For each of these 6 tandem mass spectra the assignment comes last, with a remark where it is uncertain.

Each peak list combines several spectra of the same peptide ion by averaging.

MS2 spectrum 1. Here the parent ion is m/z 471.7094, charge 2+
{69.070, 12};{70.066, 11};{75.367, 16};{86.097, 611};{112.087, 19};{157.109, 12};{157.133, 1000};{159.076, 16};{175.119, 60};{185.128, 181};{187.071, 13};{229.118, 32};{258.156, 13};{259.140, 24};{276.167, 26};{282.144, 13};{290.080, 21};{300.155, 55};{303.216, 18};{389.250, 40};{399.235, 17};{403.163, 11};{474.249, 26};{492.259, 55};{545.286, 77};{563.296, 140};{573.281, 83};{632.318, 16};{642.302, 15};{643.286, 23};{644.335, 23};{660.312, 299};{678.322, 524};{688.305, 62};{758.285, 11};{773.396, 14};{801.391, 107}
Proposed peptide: AIDAC[+79.9663]ITR [0.99]
Modified residues: phosphorylation on C5; Formula: C35H64N11O15PS; Cleavages seen: 5 of 7
Peak labels: 175.119 -> y1, 276.167 -> y2, 389.250 -> y3, 758.285 -> y6, 185.128 -> b2, 300.155 -> b3, 157.109 -> y1-H2O, 258.156 -> y2-H2O, 259.140 -> y2-NH3, 282.144 -> b3-H2O, 157.133 -> a2, 159.076 -> int. DA-CO, 187.071 -> int. DA, 229.118 -> int. ID, 86.097 -> L/I immonium, 112.087 -> R-NH3 immonium

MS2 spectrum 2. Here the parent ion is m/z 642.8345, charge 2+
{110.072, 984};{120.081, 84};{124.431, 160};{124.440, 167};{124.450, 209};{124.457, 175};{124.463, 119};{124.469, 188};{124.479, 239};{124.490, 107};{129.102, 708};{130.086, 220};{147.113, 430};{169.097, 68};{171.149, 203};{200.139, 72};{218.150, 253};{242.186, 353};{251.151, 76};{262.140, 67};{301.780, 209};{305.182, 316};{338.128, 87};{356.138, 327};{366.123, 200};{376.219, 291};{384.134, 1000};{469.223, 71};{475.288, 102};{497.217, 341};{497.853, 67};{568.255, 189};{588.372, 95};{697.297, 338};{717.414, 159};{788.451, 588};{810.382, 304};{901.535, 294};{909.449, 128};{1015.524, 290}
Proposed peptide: [+27.9949]-MSHLAELVASAK [0.55]; else MS[+27.9949]HLAELVASAK [0.40]
The fragments leave the site open.
Peak labels for the first candidate: 147.113 -> y1, 218.150 -> y2, 305.182 -> y3, 376.219 -> y4, 475.288 -> y5, 588.372 -> y6, 717.414 -> y7, 788.451 -> y8, 901.535 -> y9, 384.134 -> b3, 497.217 -> b4, 568.255 -> b5, 697.297 -> b6, 810.382 -> b7, 909.449 -> b8, 129.102 -> y1-H2O, 130.086 -> y1-NH3, 200.139 -> y2-H2O, 366.123 -> b3-H2O, 356.138 -> a3, 469.223 -> a4, 251.151 -> int. HL, 110.072 -> H immonium

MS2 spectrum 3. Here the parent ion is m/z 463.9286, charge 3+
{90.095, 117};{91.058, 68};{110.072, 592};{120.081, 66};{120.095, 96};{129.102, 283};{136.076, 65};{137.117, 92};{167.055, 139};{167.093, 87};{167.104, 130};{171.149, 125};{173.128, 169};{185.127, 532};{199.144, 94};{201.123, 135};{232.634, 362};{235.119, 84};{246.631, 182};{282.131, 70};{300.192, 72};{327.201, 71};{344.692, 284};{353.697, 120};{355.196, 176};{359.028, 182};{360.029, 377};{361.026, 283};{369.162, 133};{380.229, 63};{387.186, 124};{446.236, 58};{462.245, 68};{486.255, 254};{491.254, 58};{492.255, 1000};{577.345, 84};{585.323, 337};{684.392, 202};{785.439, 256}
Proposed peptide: R[+10.0083]TSHITVVVSDR[+10.0083] [0.99]
Modified residues: a heavy SILAC label on R1 and a heavy SILAC label on R12; Formula: C45[13C]12H100N12[15N]8O19; Cleavages seen: 8 of 11
Peak labels: 185.127 -> y1, 387.186 -> y3, 486.255 -> y4, 585.323 -> y5, 684.392 -> y6, 785.439 -> y7, 355.196 -> b3, 492.255 -> b4, 246.631 -> b4 2+, 353.697 -> b6 2+, 235.119 -> y4-NH3 2+, 344.692 -> b6-H2O 2+, 327.201 -> a3, 171.149 -> int. VV-CO, 173.128 -> int. TV-CO, 199.144 -> int. VV, 201.123 -> int. TV, 300.192 -> int. TVV, 110.072 -> H immonium

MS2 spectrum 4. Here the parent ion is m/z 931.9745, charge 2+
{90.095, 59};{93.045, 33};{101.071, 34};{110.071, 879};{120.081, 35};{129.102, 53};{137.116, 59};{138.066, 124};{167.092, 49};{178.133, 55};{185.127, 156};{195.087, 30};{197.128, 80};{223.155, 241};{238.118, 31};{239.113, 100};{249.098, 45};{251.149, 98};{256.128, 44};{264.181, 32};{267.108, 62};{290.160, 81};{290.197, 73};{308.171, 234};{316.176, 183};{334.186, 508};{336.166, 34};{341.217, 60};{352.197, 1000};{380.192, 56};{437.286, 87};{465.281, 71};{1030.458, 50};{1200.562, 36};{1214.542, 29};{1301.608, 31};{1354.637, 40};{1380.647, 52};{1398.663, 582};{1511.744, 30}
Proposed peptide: ITHIPTGIVTQC[+57.0215]QNDR[+10.0083] [0.90]
Modified residues: carbamidomethylation on C12 and a heavy SILAC label on R16; Formula: C71[13C]6H129N21[15N]4O26S; Cleavages seen: 6 of 15
Peak labels: 185.127 -> y1, 1030.458 -> y8, 1200.562 -> y10, 1301.608 -> y11, 1398.663 -> y12, 1511.744 -> y13, 352.197 -> b3, 465.281 -> b4, 1380.647 -> y12-H2O, 197.128 -> b2-H2O, 334.186 -> b3-H2O, 437.286 -> a4, 223.155 -> int. HI-CO, 238.118 -> int. PTG-H2O, 239.113 -> int. TH, 251.149 -> int. HI, 256.128 -> int. PTG, 101.071 -> Q immonium, 110.071 -> H immonium

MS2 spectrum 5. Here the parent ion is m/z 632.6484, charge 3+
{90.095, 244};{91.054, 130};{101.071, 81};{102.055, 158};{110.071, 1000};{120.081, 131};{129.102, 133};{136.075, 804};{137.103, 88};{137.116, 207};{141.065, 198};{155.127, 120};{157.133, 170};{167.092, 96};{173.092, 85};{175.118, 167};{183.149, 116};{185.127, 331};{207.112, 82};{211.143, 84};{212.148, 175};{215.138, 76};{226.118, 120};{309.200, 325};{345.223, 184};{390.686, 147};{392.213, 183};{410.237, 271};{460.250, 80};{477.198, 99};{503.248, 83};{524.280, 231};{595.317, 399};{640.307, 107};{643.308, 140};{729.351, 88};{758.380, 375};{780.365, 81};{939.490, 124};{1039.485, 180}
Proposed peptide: ALLMHGTEGEVYANPQR[+10.0083] [0.90]
Modified residues: a heavy SILAC label on R17; Formula: C75[13C]6H128N20[15N]4O26S; Cleavages seen: 6 of 16
Peak labels: 410.237 -> y3, 524.280 -> y4, 595.317 -> y5, 758.380 -> y6, 185.127 -> b2, 1039.485 -> b10, 157.133 -> a2, 226.118 -> int. PQ, 101.071 -> Q immonium, 102.055 -> E immonium, 110.071 -> H immonium, 136.075 -> Y immonium

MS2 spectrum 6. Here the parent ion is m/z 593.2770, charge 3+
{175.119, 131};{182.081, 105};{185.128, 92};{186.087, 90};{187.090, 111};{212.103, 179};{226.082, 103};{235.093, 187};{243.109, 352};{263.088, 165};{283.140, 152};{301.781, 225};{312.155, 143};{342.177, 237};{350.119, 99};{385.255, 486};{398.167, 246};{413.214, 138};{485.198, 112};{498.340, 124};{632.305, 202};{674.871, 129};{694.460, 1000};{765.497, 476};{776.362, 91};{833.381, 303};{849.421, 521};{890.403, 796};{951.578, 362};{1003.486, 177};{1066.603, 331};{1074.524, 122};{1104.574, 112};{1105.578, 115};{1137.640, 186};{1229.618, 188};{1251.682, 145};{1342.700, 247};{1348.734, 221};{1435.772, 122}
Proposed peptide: MMS[+79.9663]PNADWAPVLPIR [0.99]
Modified residues: phosphorylation on S3; Formula: C76H121N20O23PS2; Cleavages seen: 11 of 14
Peak labels: 175.119 -> y1, 385.255 -> y3, 498.340 -> y4, 694.460 -> y6, 765.497 -> y7, 951.578 -> y8, 1066.603 -> y9, 1137.640 -> y10, 1251.682 -> y11, 1348.734 -> y12, 674.871 -> y12 2+, 263.088 -> b2, 235.093 -> a2, 186.087 -> int. NA, 212.103 -> int. PN, 283.140 -> int. PNA, 398.167 -> int. PNAD

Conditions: Material from Escherichia coli was analysed. Ions fragmented via HCD.